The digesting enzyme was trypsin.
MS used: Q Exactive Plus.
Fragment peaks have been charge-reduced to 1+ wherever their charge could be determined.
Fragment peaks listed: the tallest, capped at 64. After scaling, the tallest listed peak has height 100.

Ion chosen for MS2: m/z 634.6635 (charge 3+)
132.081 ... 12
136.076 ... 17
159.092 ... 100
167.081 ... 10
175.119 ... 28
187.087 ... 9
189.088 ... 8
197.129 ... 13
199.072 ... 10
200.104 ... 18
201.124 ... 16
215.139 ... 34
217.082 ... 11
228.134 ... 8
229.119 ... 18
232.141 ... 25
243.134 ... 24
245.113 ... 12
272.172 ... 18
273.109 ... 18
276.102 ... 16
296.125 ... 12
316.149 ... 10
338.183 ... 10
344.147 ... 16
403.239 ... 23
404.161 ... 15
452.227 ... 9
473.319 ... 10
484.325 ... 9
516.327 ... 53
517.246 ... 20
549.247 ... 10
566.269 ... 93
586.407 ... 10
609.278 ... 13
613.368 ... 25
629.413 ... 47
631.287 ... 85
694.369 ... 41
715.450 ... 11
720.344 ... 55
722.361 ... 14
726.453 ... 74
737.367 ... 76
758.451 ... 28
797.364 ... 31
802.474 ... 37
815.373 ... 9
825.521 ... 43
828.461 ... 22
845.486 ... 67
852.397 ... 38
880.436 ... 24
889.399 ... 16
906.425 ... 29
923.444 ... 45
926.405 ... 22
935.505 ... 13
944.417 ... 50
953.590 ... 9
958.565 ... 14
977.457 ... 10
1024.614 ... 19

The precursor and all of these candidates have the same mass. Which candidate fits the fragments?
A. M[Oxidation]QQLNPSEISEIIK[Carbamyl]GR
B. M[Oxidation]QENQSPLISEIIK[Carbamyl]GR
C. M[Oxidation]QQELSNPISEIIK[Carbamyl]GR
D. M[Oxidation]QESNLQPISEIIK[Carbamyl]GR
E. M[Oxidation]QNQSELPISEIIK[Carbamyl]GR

A - M[Oxidation]QQLNPSEISEIIK[Carbamyl]GR. Number of matched b and y ions: 14 for A, 10 for B, 11 for C, 10 for D and 10 for E.

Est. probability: 90%
Marked peaks: 631.287 = b5 | 845.486 = y7 | 516.327 = y4 | 944.417 = b8 | 629.413 = y5 | 797.364 = b7-18 | 758.451 = y6 | 175.119 = y1 | 232.141 = y2 | 403.239 = y3 | 926.405 = b8-18 | 828.461 = y7-17 | 517.246 = b4 | 276.102 = b2 | 404.161 = b3 | 958.565 = y8 | 815.373 = b7